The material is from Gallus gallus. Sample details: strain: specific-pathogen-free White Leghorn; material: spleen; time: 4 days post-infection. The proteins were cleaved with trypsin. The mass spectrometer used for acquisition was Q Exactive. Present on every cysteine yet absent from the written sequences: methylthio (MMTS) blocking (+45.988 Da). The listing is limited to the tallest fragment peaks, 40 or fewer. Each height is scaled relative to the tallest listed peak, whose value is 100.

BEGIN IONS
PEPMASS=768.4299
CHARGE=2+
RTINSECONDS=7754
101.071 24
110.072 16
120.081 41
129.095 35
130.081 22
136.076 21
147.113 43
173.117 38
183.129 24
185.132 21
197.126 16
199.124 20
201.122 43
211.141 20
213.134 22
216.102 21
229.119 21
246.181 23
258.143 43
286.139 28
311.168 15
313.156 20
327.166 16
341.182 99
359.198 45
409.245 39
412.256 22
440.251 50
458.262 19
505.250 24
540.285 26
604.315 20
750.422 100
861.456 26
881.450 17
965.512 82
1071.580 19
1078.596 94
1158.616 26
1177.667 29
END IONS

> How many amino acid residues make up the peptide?
The peptide has 14 residues.

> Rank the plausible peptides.
SGLTVLSQPLMYVK
Certainty: confident

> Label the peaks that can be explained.
m/z 147.113: y1
m/z 246.181: y2
m/z 409.245: y3
m/z 540.285: y4
m/z 750.422: y6
m/z 965.512: y8
m/z 1078.596: y9
m/z 1177.667: y10
m/z 258.143: b3
m/z 458.262: b5
m/z 861.456: y7-NH3
m/z 341.182: b4-H2O
m/z 440.251: b5-H2O
m/z 201.122: TV internal
m/z 505.250: PLMY internal
m/z 604.315: PLMYV internal
m/z 101.071: imm(Q)
m/z 136.076: imm(Y)